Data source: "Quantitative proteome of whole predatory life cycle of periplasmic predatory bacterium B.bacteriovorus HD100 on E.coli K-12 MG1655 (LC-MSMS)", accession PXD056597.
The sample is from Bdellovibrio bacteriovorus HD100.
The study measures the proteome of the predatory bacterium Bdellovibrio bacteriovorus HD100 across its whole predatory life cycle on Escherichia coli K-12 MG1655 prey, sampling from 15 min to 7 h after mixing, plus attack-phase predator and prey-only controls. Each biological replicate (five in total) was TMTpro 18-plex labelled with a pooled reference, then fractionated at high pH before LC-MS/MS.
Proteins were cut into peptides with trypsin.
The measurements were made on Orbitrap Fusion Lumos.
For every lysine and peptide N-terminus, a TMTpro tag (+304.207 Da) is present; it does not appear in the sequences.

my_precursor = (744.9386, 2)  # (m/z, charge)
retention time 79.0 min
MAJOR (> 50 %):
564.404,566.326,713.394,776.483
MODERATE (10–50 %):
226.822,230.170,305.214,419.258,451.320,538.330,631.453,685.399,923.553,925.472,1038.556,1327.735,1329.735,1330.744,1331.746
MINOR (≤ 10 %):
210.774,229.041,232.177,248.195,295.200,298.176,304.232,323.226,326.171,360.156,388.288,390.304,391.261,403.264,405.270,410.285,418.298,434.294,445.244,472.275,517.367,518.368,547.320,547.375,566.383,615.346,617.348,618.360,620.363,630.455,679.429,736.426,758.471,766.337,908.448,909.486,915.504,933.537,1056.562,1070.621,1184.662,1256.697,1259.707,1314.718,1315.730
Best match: NFFPDIK
Confidence in the match: very strong
PTMs: only the fixed ones | Molecular formula: C59[13C]14H111N11[15N]4O17 | Intensity explained: 67% | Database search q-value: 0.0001 | Source protein: Metallo-beta-lactamase superfamily protein (Bd1301, Q6MNF6) | Location: 84-90 | Residues whose order the peaks leave open: none
Peak identities: 305.214 is cleaved tag, 326.171 is int(PDI), 360.156 is int(FPD), 391.261 is a1+, 419.258 is b1+, 434.294 is y1-NH3+, 451.320 is y1+, 538.330 is a2+, 547.375 is y2-NH3+, 564.404 is y2+, 566.326 is b2+, 679.429 is y3+, 685.399 is a3+, 713.394 is b3+, 736.426 is p-NH3++, 758.471 is y4-H2O+, 776.483 is y4+, 908.448 is b5-NH3+, 923.553 is y5+, 925.472 is b5+, 1038.556 is b6+, 1070.621 is y6+